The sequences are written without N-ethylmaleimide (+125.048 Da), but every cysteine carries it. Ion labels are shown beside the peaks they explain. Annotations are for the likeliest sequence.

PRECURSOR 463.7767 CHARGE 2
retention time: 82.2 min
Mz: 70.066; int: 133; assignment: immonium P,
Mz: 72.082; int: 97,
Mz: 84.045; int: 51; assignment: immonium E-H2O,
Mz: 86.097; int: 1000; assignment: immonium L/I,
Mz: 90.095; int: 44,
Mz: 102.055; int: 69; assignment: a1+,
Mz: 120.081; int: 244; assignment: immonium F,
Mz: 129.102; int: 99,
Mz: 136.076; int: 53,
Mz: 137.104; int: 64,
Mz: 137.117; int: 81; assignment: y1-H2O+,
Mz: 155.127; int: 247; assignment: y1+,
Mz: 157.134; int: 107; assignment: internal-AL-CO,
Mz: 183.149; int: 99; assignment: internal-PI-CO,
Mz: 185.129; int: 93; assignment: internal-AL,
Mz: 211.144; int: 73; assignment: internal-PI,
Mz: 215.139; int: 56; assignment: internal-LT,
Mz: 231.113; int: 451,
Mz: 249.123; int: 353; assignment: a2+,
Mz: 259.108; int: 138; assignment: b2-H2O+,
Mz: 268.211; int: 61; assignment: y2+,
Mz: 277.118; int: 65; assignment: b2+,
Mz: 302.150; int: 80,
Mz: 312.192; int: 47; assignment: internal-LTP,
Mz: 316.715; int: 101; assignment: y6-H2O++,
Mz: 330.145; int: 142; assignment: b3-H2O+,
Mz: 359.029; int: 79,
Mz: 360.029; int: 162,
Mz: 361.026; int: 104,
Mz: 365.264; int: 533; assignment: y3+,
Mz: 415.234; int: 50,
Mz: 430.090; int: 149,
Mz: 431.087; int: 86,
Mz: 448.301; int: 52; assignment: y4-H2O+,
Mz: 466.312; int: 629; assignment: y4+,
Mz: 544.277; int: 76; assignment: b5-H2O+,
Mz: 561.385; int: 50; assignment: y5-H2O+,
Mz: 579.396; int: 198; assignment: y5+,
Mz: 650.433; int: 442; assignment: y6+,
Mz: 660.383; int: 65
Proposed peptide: EFALTPIK[+8.0142]
Est. probability: 99%
Modifications: a heavy SILAC label on K8 | Monoisotopic mass: 925.5364 Da | Intensity explained: 76% | Source protein: Regulator of chromosome condensation (Rcc1, P25171) | Position in protein: 282-289

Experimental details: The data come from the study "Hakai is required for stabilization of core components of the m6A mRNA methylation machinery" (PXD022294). The sample originates from Drosophila melanogaster. Experimental condition: strain: S2R+; material: cells; silac mix: Hakai knockdown (heavy) vs lacZ control knockdown (light), forward. Proteins were subjected to digestion with trypsin. The fragmentation method was HCD, and the measurements were made on Q Exactive Plus.